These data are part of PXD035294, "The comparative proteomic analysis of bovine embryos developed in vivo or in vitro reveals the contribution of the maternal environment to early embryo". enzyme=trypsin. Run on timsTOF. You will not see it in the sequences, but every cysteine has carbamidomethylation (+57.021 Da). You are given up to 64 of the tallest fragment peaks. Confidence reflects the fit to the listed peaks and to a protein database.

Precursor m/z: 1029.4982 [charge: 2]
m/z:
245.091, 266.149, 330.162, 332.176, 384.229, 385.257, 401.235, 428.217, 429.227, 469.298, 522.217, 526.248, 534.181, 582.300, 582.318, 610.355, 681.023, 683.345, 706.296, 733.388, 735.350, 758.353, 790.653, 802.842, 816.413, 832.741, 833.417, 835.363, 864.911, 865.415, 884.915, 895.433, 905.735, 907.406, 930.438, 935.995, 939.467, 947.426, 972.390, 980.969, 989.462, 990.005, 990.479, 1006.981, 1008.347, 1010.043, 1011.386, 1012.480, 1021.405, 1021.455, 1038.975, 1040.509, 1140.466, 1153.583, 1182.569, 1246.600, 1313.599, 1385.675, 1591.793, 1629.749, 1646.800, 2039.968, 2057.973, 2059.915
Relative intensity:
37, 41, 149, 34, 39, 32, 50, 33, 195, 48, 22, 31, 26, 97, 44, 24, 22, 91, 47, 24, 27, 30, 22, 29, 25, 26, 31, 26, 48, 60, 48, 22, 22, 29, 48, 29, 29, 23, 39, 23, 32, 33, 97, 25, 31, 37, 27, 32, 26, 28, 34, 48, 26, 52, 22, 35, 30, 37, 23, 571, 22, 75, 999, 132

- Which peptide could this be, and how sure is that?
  {"TVEVPM(ox)MTLDLETPYFR": 0.85, "TVEVPMM(ox)TLDLETPYFR": 0.15}
These differ only in where the modification sits.

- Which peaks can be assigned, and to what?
  582.300 → y4+
683.345 → y5+
1040.509 → y8+
1153.583 → y9+
1385.675 → y11+
1629.749 → y13+
864.911 → y14++
330.162 → b3+
429.227 → b4+
1246.600 → b11+
758.353 → y12-NH3++
401.235 → a4+
2057.973 → precursor+
865.415 → y14++ M+1

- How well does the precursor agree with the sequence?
  Taking 1029.4998 as the calculated m/z, the error equals -1.5 ppm.